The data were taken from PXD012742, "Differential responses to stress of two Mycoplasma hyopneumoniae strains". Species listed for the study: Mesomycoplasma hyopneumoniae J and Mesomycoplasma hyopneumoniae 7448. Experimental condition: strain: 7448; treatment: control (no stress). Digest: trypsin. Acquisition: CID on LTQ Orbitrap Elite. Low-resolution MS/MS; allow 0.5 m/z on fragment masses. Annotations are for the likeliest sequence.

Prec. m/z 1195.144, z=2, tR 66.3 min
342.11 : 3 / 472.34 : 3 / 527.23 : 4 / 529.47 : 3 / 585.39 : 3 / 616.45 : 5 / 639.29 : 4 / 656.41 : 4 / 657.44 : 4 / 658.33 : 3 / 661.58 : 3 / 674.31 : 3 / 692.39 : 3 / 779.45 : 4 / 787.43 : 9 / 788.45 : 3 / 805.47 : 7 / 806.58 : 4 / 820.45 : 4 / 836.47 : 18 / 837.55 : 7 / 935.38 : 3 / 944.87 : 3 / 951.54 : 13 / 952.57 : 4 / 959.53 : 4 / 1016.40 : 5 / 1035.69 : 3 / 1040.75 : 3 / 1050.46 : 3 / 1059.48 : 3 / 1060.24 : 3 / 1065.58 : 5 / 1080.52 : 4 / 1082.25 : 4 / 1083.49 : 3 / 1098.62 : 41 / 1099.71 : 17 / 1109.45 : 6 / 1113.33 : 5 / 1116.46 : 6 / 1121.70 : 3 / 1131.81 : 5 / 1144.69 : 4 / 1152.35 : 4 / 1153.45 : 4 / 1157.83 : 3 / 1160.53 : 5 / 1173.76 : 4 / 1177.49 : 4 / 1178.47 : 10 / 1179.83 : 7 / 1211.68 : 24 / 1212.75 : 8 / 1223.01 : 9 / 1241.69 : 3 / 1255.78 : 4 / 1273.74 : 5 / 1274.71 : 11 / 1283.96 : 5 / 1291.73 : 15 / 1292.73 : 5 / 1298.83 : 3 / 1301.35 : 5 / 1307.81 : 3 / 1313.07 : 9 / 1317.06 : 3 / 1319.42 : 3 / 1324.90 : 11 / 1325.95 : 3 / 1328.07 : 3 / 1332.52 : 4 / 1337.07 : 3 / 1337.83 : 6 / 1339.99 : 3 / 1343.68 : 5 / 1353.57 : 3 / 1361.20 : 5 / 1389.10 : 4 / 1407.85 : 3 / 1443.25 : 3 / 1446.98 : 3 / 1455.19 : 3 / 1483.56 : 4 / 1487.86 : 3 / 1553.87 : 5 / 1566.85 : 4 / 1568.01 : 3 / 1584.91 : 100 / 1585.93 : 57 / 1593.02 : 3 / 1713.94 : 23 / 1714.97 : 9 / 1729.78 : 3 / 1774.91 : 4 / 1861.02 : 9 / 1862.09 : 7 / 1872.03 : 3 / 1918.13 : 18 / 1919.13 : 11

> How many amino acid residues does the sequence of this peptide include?
22 residues in total.

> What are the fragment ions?
616.45 y6
779.45 y7
787.43 b8-H2O
805.47 b8
806.58 b8 13C
836.47 y8
837.55 y8 13C
951.54 y9
952.57 y9 13C
1065.58 b10
1080.52 y10-H2O
1098.62 y10
1099.71 y10 13C
1178.47 b11
1211.68 y11
1212.75 y11 13C
1273.74 b12-H2O
1274.71 b12-NH3
1291.73 b12
1292.73 b12 13C
1307.81 y12-NH3
1324.90 y12
1325.95 y12 13C
1487.86 y13
1553.87 b14
1566.85 y14-H2O
1568.01 y14-H2O 13C
1584.91 y14
1585.93 y14 13C
1713.94 y15
1714.97 y15 13C
1861.02 y16
1862.09 y16 13C
1918.13 y17
1919.13 y17 13C

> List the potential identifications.
SALSLGFEPYLIFDGYSGIIAR
Confidence in the match: 0.90
Runners-up: none close